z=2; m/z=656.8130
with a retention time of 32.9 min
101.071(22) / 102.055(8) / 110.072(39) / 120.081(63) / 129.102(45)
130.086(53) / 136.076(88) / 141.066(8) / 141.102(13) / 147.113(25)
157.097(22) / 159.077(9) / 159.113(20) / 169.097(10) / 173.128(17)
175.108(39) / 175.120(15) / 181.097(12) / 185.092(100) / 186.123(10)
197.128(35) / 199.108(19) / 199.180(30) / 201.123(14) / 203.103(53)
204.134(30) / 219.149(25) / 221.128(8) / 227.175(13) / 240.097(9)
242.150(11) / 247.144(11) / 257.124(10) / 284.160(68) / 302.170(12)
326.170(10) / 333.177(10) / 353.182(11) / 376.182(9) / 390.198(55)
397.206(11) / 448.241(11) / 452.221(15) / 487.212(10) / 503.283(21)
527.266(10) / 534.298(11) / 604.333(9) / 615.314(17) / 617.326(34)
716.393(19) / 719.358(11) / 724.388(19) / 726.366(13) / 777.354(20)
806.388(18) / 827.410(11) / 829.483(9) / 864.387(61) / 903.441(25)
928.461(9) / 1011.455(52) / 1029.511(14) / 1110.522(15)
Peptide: TTVFSC(cam)NLGE(cam)K
Conf.: favoured, 75%
Matched peaks: 120.08: imm F, 129.10: y1-18, 130.09: y1-17, 147.11: y1, 173.13: int TV-28, 175.11: a2, 185.09: b2-18, 201.12: int TV, 203.10: b2, 219.15: int VF-28, 247.14: int VF, 284.16: b3-18, 302.17: b3, 333.18: y2, 390.20: y3, 503.28: y4, 617.33: y5, 777.35: y6, 864.39: y7, 1011.46: y8, 1110.52: y9

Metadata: Species listed for the study: Homo sapiens and Mus musculus. The study profiles the proteome of exosomes and exomeres from cancer cell lines, tissue explants, plasma and other bodily fluids to find pan-exosome markers and cancer-specific exosomal protein biomarkers. Sample conditions: strain: 4T1 (breast cancer cell line); material: exosomes from cell culture supernatant; extract: sequential ultracentrifugation, tryptic digest. Cleavage enzyme: trypsin. MS/MS fragmentation: HCD.